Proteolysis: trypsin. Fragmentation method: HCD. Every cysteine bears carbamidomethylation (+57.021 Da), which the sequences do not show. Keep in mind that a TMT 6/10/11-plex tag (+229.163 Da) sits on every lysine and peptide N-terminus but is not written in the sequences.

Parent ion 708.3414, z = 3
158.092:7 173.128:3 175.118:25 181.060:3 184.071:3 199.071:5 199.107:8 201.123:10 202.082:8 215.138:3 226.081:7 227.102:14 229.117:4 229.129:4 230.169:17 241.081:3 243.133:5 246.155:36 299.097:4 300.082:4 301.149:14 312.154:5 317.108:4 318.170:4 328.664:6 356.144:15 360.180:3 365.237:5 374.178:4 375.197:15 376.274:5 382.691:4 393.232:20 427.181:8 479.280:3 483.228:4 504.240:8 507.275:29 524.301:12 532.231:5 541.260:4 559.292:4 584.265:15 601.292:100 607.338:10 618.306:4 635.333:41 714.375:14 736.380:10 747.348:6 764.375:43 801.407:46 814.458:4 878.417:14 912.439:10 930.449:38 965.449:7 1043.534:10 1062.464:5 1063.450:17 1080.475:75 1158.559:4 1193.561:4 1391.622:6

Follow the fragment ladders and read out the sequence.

Since the precursor at m/z 708.3414 has charge 3+, its neutral mass is 2122.002 Da.

The y series is read from the C-terminus and starts from water plus a proton (19.018):
y1 175.118: +156.100 = R
y2 246.155: +71.037 = A
y3 375.197: +129.042 = E
y4 504.240: +129.043 = E
y5 601.292: +97.052 = P
y6 714.375: +113.083 = L/I
y7 801.407: +87.032 = S
y8 930.449: +129.042 = E
y9 1043.534: +113.085 = L/I
y10 1158.559: +115.025 = D
What is left from the last y ion to MH+: 964.45 = a stretch of undetermined residues

Stepping through the b ions from the N-terminus, beginning from a proton (1.007):
b1 393.232: +392.225 = Y with the terminal +229.16
b2 507.275: +114.043 = N
b3 635.333: +128.058 = Q
b4 764.375: +129.042 = E
b5 878.417: +114.042 = N
b6 965.449: +87.032 = S
b7 1080.475: +115.026 = D
b8 1193.561: +113.086 = L/I

Result: YNQENSDIESLPEEAR, 2122.002 Da (calculated). Caveat: nothing in these steps tells L from I.

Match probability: 99%
Peak annotations: 158.09 y1-NH3, 173.13 internal SL-CO, 175.12 y1, 184.07 internal NS-H2O, 199.11 internal PE-CO, 201.12 internal SL, 202.08 internal NS, 215.14 internal IE-CO, 227.10 internal PE, 229.12 internal DI, 229.13 y2-NH3, 230.17 intact tag, 243.13 internal IE, 246.16 y2, 299.10 internal NSD-H2O, 301.15 y5++, 317.11 internal NSD, 356.14 internal PEE, 365.24 a1, 375.20 y3, 393.23 b1, 427.18 internal PEEA, 479.28 a2, 504.24 y4, 507.28 b2, 584.27 y5-NH3, 601.29 y5, 607.34 a3, 618.31 b3-NH3, 635.33 b3, 714.38 y6, 736.38 a4, 747.35 b4-NH3, 764.38 b4, 801.41 y7, 878.42 b5, 912.44 y8-H2O, 930.45 y8, 965.45 b6, 1043.53 y9, 1062.46 b7-H2O, 1063.45 b7-NH3, 1080.48 b7, 1158.56 y10, 1193.56 b8, 1391.62 b10-H2O